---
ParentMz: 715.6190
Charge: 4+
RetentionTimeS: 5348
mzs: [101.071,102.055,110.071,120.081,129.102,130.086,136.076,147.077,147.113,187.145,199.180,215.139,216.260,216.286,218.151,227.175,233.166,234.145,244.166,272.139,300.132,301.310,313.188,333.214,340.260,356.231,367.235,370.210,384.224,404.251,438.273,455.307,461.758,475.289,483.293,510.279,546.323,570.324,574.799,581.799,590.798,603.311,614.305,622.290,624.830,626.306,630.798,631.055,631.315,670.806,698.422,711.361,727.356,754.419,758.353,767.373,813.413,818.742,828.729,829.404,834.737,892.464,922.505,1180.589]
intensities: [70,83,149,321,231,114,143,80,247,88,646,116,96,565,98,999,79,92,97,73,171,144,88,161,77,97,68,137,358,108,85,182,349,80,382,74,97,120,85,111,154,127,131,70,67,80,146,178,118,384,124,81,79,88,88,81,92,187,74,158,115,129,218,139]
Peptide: LLLPWLEARIHEGC(+47.98)EEPATHNALAK
Match confidence: 0.30
Ions assigned: 102.055 = Imm-E | 110.071 = Imm-H | 129.102 = y(1)-H2O | 130.086 = y(1)-NH3 | 147.113 = y(1) | 199.180 = a(2) | 218.151 = y(2) | 227.175 = b(2) | 340.260 = b(3) | 370.210 = NALA internal | 461.758 = y(9)++ | 581.799 = y(11)-H2O++ | 590.798 = y(11)++ | 630.798 = y(22)++++ | 631.055 = y(22)++++ isotope | 711.361 = parent-NH3++++ | 754.419 = y(7) | 922.505 = y(9) | 1180.589 = y(11)

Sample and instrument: Species of origin: Mus musculus. Sample details: strain: C57BL/10J; extract: SDS lysate, MED FASP LysC and trypsin digest. The digest was prepared with trypsin. Peptides were fragmented with HCD and the spectra were recorded on Q Exactive HF.